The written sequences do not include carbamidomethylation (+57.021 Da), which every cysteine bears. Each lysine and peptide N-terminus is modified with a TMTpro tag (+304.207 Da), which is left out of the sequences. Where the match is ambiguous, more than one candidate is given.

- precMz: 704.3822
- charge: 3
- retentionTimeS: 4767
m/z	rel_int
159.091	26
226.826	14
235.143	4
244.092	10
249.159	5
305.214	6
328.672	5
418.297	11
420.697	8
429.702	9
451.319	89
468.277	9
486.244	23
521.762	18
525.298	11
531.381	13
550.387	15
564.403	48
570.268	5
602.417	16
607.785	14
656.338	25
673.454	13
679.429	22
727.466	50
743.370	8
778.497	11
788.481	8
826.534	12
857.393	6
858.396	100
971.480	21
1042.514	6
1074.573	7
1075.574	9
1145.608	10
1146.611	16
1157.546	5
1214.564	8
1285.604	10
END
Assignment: YGMSDLAN[+0.9840]GAVYIK
Conf.: 0.99
Modifications: deamidation on N8; Theoretical neutral mass: 2110.1266 Da; Error: -0.9 ppm; Intensity explained: 59%; Backbone bonds with an ion: 13 of 13; Protein: ABC-type Dipeptide transport protein, periplasmic (dppA, Q6MQU9); Taxon: Bdellovibrio bacteriovorus; Precursor neutral mass: 2110.125 Da; Stretches of unproven order: none
Fragment annotation:
b5	858.396
y1	451.319
y3	727.466
y2	564.403
b3	656.338
b6	971.480
y4	826.534
b2	525.298
int AN[+0.9840]G	244.092
b10	1285.604
b1	468.277
b4	743.370
b9	1214.564
b7	1042.514
whole tag	305.214
b8	1157.546

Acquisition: Digested with trypsin. Acquisition instrument: Orbitrap Fusion Lumos.